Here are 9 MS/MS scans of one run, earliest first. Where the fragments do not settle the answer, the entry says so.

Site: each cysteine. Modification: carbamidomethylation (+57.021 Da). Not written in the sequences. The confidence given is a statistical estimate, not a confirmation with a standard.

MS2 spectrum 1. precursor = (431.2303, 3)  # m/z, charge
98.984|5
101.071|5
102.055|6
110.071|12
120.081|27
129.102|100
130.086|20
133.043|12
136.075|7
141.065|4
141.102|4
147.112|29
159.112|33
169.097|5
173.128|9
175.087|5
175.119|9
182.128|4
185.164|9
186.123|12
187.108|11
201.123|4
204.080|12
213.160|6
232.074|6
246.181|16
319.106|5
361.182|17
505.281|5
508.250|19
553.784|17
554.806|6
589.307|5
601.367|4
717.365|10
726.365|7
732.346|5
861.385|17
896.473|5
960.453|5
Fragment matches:
y1 147.11
y2 246.18
y8^2 553.78
b2 186.12
y1-H2O 129.10
y1-NH3 130.09
b2-NH3 169.10
immonium E 102.06
immonium F 120.08
Peptide call: GKW(+15.99)ERPFEVK
Reliability: 0.30
Close rivals: GKWERP(+15.99)FEVK [0.05]

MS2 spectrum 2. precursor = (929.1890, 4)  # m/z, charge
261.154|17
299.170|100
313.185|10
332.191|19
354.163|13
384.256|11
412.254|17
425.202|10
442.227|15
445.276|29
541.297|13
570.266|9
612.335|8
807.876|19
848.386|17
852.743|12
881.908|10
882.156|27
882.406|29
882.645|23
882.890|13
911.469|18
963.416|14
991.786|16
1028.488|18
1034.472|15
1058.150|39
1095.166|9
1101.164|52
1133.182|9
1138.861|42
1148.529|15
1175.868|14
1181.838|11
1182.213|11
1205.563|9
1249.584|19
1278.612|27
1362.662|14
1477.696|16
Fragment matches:
y2 261.15
y3 332.19
y4 445.28
y7 848.39
y8 963.42
y10 1148.53
y11 1249.58
y12 1362.66
y13 1477.70
y14^2 807.88
y22^2 1278.61
y22^3 852.74
y25^3 991.79
y26^3 1034.47
y27^3 1058.15
y28^3 1101.16
y29^3 1138.86
b3 299.17
b4 412.25
b5 541.30
b6 612.34
b9 1028.49
b8-H2O 882.41
int AQL 313.19
int AQLE 442.23
Peptide call: VAQLEAQCQEPCKDTVQIHDITGKDCQDIANK at M+1
Reliability: 0.85
Intensity explained: 75% | Organism: Homo sapiens | Residues whose order the peaks leave open: V1-Q3, C8-Q9, P11-I18, G23-K24, C26-D28, N31-K32

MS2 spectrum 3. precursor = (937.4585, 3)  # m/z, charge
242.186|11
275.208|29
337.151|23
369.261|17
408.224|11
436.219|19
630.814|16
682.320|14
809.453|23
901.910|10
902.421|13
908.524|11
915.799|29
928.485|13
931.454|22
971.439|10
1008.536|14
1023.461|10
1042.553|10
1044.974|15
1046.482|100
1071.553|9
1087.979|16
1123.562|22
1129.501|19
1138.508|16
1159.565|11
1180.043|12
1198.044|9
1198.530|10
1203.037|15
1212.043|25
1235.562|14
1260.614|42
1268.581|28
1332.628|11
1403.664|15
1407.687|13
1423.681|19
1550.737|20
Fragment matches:
y2 275.21
y8 1008.54
y9 1123.56
y10 1260.61
y10^2 630.81
y11 1407.69
b3 369.26
b7 809.45
b8 908.52
b9 1071.55
b11 1332.63
b12 1403.66
b13 1550.74
b15^2 901.91
b17^2 1023.46
b18^2 1087.98
b19^2 1138.51
b20^2 1212.04
b21^2 1268.58
b19-H2O^2 1129.50
b20-H2O^2 1203.04
precursor-H2O^3 931.45
int LK 242.19
Peptide call: LVRPEVDVM(+31.99)CTAFHDNEETFLKK
Reliability: 0.90
Intensity explained: 55% | Organism: Homo sapiens | Residues whose order the peaks leave open: L1-R3, P4-D7, C10-T11, N16-E17

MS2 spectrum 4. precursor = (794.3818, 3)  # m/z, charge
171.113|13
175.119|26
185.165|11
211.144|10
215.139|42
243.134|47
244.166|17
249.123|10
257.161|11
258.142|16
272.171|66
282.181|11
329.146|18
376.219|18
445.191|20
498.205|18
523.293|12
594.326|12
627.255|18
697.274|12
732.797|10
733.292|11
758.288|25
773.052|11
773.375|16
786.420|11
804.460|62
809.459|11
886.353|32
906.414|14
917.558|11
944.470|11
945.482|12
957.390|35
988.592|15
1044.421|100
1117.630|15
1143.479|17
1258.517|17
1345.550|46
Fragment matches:
y3 376.22
y4 523.29
y5 594.33
y7 804.46
y8 917.56
y9 988.59
y10 1117.63
b3 329.15
b12^2 697.27
b13^2 732.80
y2-H2O 257.16
y2-NH3 258.14
precursor-CH4SO^3 773.05
int ALP 282.18
b13^2 13C 733.29
Peptide call: (+27.99)-KGDTFSCM(+15.99)VGHEALPLAFTQK
Reliability: 0.30
Close rivals: K(+27.99)GDTFSCM(+15.99)VGHEALPLAFTQK [0.05]

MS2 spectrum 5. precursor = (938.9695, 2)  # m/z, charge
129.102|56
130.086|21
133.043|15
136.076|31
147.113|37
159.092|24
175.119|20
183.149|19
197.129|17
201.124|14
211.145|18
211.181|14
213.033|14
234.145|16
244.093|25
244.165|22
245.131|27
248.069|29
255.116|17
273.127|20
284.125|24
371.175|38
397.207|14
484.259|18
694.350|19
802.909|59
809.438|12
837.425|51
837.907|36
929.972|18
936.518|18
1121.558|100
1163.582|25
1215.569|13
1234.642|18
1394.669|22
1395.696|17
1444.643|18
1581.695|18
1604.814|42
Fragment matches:
y1 175.12
y6 694.35
y10 1121.56
y11 1234.64
y12 1394.67
y14 1604.81
y14^2 802.91
b2 273.13
b2-H2O 255.12
a2 245.13
precursor-H2O^2 929.97
int PIC 371.18
int PICL 484.26
immonium C(cam) 133.04
immonium Y 136.08
Peptide call: (+26.02)-VM(+15.99)PICLPSKDYAEVGR
Reliability: 0.30

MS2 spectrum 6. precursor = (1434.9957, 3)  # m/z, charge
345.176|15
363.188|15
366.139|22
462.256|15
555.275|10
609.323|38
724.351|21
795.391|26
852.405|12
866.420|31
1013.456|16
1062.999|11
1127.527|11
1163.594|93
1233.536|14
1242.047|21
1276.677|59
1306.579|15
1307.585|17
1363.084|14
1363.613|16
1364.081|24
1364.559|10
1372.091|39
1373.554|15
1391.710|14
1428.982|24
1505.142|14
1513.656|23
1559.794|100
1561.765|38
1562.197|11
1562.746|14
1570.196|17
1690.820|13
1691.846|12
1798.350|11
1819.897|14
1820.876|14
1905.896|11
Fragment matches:
y3 363.19
y4 462.26
y5 609.32
y6 724.35
y7 795.39
y8 866.42
y11 1163.59
y12 1276.68
y13 1391.71
y15 1559.79
y16 1690.82
y17 1819.90
y3-H2O 345.18
b20-H2O^2 1233.54
b22-NH3^2 1364.08
b25-H2O^2 1505.14
precursor-H2O^3 1428.98
int PSLAAD 555.28
Peptide call: ECCEKPLLEK(+42.01)SHCIAEVENDEMPADLPSLAADFVESK
Reliability: 0.20
Close rivals: ECCEK(+42.01)PLLEKSHCIAEVENDEMPADLPSLAADFVESK [0.05]

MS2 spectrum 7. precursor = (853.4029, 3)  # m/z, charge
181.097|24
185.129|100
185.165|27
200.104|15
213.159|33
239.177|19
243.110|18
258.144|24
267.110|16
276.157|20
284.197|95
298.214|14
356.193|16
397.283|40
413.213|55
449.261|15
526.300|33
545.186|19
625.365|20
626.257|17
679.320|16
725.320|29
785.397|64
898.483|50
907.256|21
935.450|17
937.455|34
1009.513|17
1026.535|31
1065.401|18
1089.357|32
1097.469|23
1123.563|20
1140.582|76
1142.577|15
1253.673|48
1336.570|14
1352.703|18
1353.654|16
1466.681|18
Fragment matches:
y2 276.16
y3 413.21
y4 526.30
y5 625.37
y6 785.40
y7 898.48
y8 1026.54
y9 1140.58
y10 1253.67
b7 907.26
y2-H2O 258.14
y8-NH3 1009.51
y9-NH3 1123.56
b2-CH4SO 181.10
b9-H2O 1089.36
int VL-CO 185.17
int VL 213.16
int NQ 243.11
int HE 267.11
int LNQ 356.19
int ED(+23.96)YL 545.19
Peptide call: M(+15.99)PCAEDYLSVVLNQLCVLHEK, carrying an aluminium ion in place of three protons (+23.958 Da) at an undetermined site
Reliability: 0.85
Organism: Homo sapiens

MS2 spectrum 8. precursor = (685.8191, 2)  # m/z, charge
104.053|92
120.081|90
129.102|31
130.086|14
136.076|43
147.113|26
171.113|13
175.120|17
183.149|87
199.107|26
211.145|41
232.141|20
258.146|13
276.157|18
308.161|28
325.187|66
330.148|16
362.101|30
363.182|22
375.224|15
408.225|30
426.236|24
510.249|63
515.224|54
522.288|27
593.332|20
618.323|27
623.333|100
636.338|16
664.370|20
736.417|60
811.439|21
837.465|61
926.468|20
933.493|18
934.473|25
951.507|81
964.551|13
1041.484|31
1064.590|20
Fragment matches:
y1 147.11
y2 276.16
y3 375.22
y4 522.29
y5 593.33
y6 664.37
y7 811.44
y8 926.47
y9 1041.48
b2 199.11
b3 330.15
y1-H2O 129.10
y1-NH3 130.09
y2-H2O 258.15
a2 171.11
int MDD 362.10
immonium M 104.05
immonium F 120.08
Peptide call: (+27.99)-AVMDDFAAFVEK
Reliability: 0.85
Intensity explained: 36% | Organism: Homo sapiens | Residues whose order the peaks leave open: A1-V2

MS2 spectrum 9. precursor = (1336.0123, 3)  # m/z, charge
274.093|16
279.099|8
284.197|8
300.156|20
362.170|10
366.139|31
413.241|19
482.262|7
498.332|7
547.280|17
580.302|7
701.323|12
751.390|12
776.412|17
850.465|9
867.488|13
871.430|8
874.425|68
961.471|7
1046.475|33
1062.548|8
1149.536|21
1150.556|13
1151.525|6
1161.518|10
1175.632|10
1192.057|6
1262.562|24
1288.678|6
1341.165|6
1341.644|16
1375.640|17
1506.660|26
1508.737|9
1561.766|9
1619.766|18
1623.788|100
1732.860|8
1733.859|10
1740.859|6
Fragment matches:
y5 547.28
y8 874.43
y10 1046.48
y11 1161.52
y12 1262.56
y13 1375.64
y14 1506.66
y15 1619.77
y16 1732.86
y25^2 1341.17
b3 300.16
b4 413.24
b8 867.49
b7-NH3 751.39
b8-NH3 850.47
y16 13C 1733.86
Peptide call: GIEILNQVQESLPELSNHASILIMLTDGDPTEGVTDR at M+1
Reliability: 0.60
Close rivals: GIEILNQVQESLPELSN(+0.98)HASILIMLTDGDPTEGVTDR [0.15]; GIEILNQVQ(+0.98)ESLPELSNHASILIMLTDGDPTEGVTDR [0.05]

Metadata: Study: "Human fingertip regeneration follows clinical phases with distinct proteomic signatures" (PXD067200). This sample is of Homo sapiens origin. Conditions of this sample: material: wound fluid; clinical group: fingertip amputation wound; treatment: silicone finger cap. The proteins had been digested by trypsin. The peptides were measured on Q Exactive HF.